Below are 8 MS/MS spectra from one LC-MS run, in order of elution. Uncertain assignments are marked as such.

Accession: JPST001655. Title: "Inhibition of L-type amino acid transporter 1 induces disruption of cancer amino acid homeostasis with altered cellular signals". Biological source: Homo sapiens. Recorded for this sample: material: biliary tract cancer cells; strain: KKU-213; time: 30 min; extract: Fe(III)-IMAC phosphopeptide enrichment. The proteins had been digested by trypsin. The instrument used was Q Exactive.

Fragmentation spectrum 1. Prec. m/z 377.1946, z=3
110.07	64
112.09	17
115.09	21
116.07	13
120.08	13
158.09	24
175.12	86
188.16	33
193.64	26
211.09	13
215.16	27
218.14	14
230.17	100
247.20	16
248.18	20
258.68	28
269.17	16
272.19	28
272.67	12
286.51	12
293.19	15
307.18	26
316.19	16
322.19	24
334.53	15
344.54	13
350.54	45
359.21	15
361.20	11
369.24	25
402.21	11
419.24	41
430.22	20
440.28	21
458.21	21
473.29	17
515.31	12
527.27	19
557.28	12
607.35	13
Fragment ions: 175.12 = y1, 322.19 = y2, 419.24 = y3, 193.64 = b1 2+, 272.67 = b3 2+, 158.09 = y1-NH3, 402.21 = y3-NH3, 440.28 = b2-NH3, 307.18 = b4-H3PO4 2+, 344.54 = precursor-H3PO4 3+, 112.09 = immonium R-NH3, 120.08 = immonium F, 230.17 = intact tag
Peptide: [TMT6plex]-RASS[Phospho]PFR
Match confidence: highly likely, 95%
Other contenders: nothing close
Theoretical neutral mass: 1128.5644 Da; Cleavages seen: 5 of 6; Source protein: Nucleolar and coiled-body phosphoprotein 1 (NOLC1, Q14978); Protein positions: 620-626; Taxon: Homo sapiens

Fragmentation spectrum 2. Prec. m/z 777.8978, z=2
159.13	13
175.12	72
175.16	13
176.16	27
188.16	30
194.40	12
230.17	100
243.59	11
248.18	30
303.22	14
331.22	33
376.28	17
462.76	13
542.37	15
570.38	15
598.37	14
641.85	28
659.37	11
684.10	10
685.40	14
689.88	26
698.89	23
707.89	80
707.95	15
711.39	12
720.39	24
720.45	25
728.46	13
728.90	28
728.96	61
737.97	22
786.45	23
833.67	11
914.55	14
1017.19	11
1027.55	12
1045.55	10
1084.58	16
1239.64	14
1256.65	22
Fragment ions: 175.12 = y1, 331.22 = b1, 598.37 = b4, 685.40 = b5, 786.45 = b6, 641.85 = b11-H3PO4 2+, 303.22 = a1, 570.38 = a4, 728.90 = precursor-H3PO4 2+, 230.17 = intact tag
Peptide: [TMT6plex]-TGPLSTSS[Phospho]PSRR
Match confidence: about even, 40%
Other contenders: [TMT6plex]-TGPLSTSSPS[Phospho]RR (less likely, 25%); [TMT6plex]-TGPLSTS[Phospho]SPSRR (less likely, 20%)
The peaks do not settle the modification site.
Source protein: Structure-specific endonuclease subunit SLX4 (SLX4, Q8IY92); Protein positions: 1446-1457; Taxon: Homo sapiens

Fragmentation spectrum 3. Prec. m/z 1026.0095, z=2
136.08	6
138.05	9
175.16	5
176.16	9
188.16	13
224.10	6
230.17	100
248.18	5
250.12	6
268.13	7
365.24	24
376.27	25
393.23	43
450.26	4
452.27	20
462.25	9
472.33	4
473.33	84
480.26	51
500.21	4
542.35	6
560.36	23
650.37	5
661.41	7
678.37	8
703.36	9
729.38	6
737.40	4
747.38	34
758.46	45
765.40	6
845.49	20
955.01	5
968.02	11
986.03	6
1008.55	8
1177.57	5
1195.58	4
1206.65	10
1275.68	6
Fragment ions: 376.27 = y1, 473.33 = y2, 560.36 = y3, 661.41 = y4, 758.46 = y5, 845.49 = y6, 1008.55 = y7, 1206.65 = y9, 393.23 = b1, 480.26 = b2, 678.37 = b4, 542.35 = y3-H2O, 1275.68 = y10-H3PO4, 462.25 = b2-H2O, 747.38 = b5-H3PO4, 1195.58 = b9-H3PO4, 365.24 = a1, 452.27 = a2, 650.37 = a4, 136.08 = immonium Y, 230.17 = intact tag
Peptide: [TMT6plex]-YSPTS[Phospho]PTYSPTSPK[TMT6plex]
Match confidence: highly likely, 90%
Other contenders: [TMT6plex]-YSPTSPT[Phospho]YSPTSPK[TMT6plex] (less likely, 10%)
The peaks do not settle the modification site.
Theoretical neutral mass: 2050.0066 Da; Cleavages seen: 11 of 13; Source protein: DNA-directed RNA polymerase II subunit RPB1 (POLR2A, P24928); Taxon: Homo sapiens

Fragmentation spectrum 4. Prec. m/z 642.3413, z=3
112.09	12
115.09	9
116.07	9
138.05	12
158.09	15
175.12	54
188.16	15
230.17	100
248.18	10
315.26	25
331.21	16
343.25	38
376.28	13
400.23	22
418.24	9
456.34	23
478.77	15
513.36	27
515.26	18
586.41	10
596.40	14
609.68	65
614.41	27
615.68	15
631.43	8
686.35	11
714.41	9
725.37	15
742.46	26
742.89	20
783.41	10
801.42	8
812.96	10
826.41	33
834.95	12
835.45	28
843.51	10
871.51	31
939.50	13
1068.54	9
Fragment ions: 175.12 = y1, 331.21 = y3, 343.25 = b1, 456.34 = b2, 513.36 = b3, 614.41 = b4, 742.46 = b5, 871.51 = b6, 714.41 = b11 2+, 826.41 = b13 2+, 158.09 = y1-NH3, 400.23 = y4-H3PO4, 515.26 = y5-H3PO4, 478.77 = y9-H3PO4 2+, 686.35 = y13-H3PO4 2+, 742.89 = y14-H3PO4 2+, 596.40 = b4-H2O, 315.26 = a1, 586.41 = a4, 843.51 = a6, 609.68 = precursor-H3PO4 3+, 112.09 = immonium R-NH3, 230.17 = intact tag
Peptide: [TMT6plex]-ILGTQEITARDS[Phospho]GVR
Match confidence: highly likely, 90%
Other contenders: [TMT6plex]-ILGTQEIT[Phospho]ARDSGVR (less likely, 10%)
The peaks do not settle the modification site.
Theoretical neutral mass: 1923.9982 Da; Cleavages seen: 10 of 14; Source protein: EH domain-binding protein 1-like protein 1 (EHBP1L1, Q8N3D4); Protein positions: 723-737; Taxon: Homo sapiens

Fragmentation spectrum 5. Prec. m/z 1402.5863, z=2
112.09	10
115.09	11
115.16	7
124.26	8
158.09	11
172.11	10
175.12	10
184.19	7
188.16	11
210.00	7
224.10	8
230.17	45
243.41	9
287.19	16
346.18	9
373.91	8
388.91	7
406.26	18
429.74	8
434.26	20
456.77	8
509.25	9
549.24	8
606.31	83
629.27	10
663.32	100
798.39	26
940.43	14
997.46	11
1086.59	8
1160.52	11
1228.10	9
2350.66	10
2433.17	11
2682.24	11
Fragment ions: 175.12 = y1, 346.18 = y4, 509.25 = y5, 287.19 = b1, 434.26 = b2, 606.31 = b4, 940.43 = b7, 997.46 = b8, 1160.52 = b9, 158.09 = y1-NH3, 549.24 = y6-NH3, 406.26 = a2, 112.09 = immonium R-NH3, 230.17 = intact tag
Peptide: [TMT6plex]-GFGDGYNGYGGGPGGGNFGGS[Phospho]PGYGGGR
Match confidence: highly likely, 90%
Other contenders: nothing close
Theoretical neutral mass: 2803.1615 Da; Cleavages seen: 9 of 27; Source protein: Heterogeneous nuclear ribonucleoproteins A2/B1 (HNRNPA2B1, P22626); Protein positions: 239-266; Taxon: Homo sapiens

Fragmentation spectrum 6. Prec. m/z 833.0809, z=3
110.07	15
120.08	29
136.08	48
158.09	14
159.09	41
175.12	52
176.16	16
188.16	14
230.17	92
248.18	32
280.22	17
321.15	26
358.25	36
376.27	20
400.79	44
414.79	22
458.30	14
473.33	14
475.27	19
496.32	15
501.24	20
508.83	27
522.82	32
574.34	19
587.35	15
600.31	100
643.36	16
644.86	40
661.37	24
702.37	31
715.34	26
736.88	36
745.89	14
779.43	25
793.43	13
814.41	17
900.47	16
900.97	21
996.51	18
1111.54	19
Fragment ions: 175.12 = y1, 501.24 = y3, 600.31 = y4, 715.34 = y5, 814.41 = y6, 358.25 = b3 2+, 414.79 = b4 2+, 458.30 = b5 2+, 522.82 = b6 2+, 587.35 = b7 2+, 644.86 = b8 2+, 702.37 = b9 2+, 158.09 = y1-NH3, 321.15 = y2-NH3, 996.51 = y8-H3PO4, 1111.54 = y9-H3PO4, 736.88 = b10-H3PO4 2+, 793.43 = b11-H3PO4 2+, 900.47 = b13-H3PO4 2+, 136.08 = immonium Y, 230.17 = intact tag, 900.97 = b13-H3PO4 2+ M+1
Peptide: [TMT6plex]-K[TMT6plex]AGLSEEDDS[Phospho]LVDVYYR
Match confidence: almost certain, 99%
Other contenders: nothing close
Theoretical neutral mass: 2496.2191 Da; Cleavages seen: 12 of 16; Source protein: Protein RRP5 homolog (PDCD11, Q14690); Protein positions: 1489-1505; Taxon: Homo sapiens

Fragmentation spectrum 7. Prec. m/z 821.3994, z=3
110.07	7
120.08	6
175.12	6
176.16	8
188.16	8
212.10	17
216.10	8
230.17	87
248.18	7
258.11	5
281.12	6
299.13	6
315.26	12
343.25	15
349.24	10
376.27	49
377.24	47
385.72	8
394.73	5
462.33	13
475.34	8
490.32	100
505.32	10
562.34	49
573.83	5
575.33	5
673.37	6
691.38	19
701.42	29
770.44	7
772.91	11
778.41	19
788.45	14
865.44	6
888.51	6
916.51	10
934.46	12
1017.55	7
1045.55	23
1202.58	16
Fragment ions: 376.27 = y1, 505.32 = y2, 562.34 = y3, 691.38 = y4, 778.41 = y5, 865.44 = y6, 377.24 = b1, 490.32 = b2, 701.42 = b4, 788.45 = b5, 916.51 = b6, 1045.55 = b7, 673.37 = y4-H2O, 934.46 = y7-H3PO4, 770.44 = b5-H2O, 349.24 = a1, 462.33 = a2, 888.51 = a6, 1017.55 = a7, 212.10 = internal PN, 216.10 = internal SQ, 258.11 = internal QE, 281.12 = internal PNS-H2O, 299.13 = internal PNS, 120.08 = immonium F, 230.17 = intact tag
Peptide: [TMT6plex]-FLPNSQELGNTS[Phospho]SSEGEK[TMT6plex]
Match confidence: more likely than not, 80%
Other contenders: [TMT6plex]-FLPNSQELGNT[Phospho]SSSEGEK[TMT6plex] (less likely, 15%)
The peaks do not settle the modification site.
Source protein: Transmembrane protein 131 (TMEM131, Q92545); Protein positions: 1540-1557; Taxon: Homo sapiens

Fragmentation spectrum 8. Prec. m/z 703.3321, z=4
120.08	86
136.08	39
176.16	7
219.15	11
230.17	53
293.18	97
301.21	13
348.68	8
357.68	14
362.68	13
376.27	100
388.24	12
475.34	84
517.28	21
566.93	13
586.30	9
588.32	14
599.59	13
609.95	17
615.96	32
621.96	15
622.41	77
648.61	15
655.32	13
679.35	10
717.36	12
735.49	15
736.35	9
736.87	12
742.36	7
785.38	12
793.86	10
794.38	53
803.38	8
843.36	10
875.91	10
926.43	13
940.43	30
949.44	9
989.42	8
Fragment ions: 376.27 = y1, 475.34 = y2, 622.41 = y3, 735.49 = y4, 301.21 = b1, 388.24 = b2, 517.28 = b3, 586.30 = b4-H3PO4, 843.36 = b11-H3PO4 2+, 989.42 = b13-H3PO4 2+, 588.32 = internal K[TMT6plex]DD, 717.36 = internal EK[TMT6plex]DD, 120.08 = immonium F, 136.08 = immonium Y, 230.17 = intact tag
Peptide: [TMT6plex]-ASES[Phospho]SS[Phospho]EEK[TMT6plex]DDYEIFVK[TMT6plex]
Match confidence: less likely, 25%
Other contenders: [TMT6plex]-ASES[Phospho]S[Phospho]SEEK[TMT6plex]DDYEIFVK[TMT6plex] (less likely, 25%); [TMT6plex]-ASES[Phospho]SSEEK[TMT6plex]DDY[Phospho]EIFVK[TMT6plex] (less likely, 20%); [TMT6plex]-ASESS[Phospho]S[Phospho]EEK[TMT6plex]DDYEIFVK[TMT6plex] (less likely, 15%)
The peaks do not settle the modification site.